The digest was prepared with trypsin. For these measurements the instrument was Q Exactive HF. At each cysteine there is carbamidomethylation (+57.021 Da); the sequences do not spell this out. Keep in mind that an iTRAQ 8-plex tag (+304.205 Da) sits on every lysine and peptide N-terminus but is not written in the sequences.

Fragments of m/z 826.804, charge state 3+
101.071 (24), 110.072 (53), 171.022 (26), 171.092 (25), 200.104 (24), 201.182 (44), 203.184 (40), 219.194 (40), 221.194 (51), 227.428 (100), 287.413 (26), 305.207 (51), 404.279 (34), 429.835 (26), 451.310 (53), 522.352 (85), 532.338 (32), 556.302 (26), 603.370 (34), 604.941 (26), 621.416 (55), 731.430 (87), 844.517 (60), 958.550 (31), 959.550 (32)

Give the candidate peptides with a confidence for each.
VQAQLNSEQLLDDVVAK (prob. 0.99)

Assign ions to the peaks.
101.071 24 immonium Q
110.072 53 ?
171.022 26 ?
171.092 25 ?
200.104 24 ?
201.182 44 ?
203.184 40 ?
219.194 40 ?
221.194 51 ?
227.428 100 ?
287.413 26 ?
305.207 51 ?
404.279 34 b1
429.835 26 ?
451.310 53 y1
522.352 85 y2
532.338 32 b2
556.302 26 ?
603.370 34 b3
604.941 26 ?
621.416 55 y3
731.430 87 b4
844.517 60 b5
958.550 31 b6
959.550 32 b6 isotope

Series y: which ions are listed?
y1, y2 and y3.

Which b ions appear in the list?
b1, b2, b3, b4, b5 and b6.

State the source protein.
UAP56-interacting factor (FYTTD1, A0A452FHL6), residues 199 to 215 (shared; other genes: 1).